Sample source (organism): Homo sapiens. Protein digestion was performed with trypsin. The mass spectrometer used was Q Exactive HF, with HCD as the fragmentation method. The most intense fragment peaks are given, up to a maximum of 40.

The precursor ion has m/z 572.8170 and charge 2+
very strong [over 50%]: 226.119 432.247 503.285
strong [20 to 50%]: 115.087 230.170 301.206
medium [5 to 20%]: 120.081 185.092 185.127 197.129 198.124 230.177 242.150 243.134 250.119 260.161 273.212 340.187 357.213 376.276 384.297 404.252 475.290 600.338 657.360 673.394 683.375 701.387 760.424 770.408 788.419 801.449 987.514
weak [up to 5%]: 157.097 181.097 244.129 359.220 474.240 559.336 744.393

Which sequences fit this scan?
* (tmt)-AMAPTSPQI 0.99

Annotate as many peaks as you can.
y2 +QI at 260.161, y3 +P at 357.213, b1 +(tmt)-A at 301.206, b2 +M at 432.247, b3 +A at 503.285, b4 +P at 600.338, b5 +T at 701.387, b6 +S at 788.419, y2-H2O at 242.150, y2-NH3 at 243.134, y3-NH3 at 340.187, b5-H2O at 683.375, b6-H2O at 770.408, a1 at 273.212, a2 at 404.252, a3 at 475.290, a5 at 673.394, a6 at 760.424, int. SP-CO at 157.097, int. SP at 185.092, int. PQ-CO at 198.124, int. PQ at 226.119, whole tag at 230.170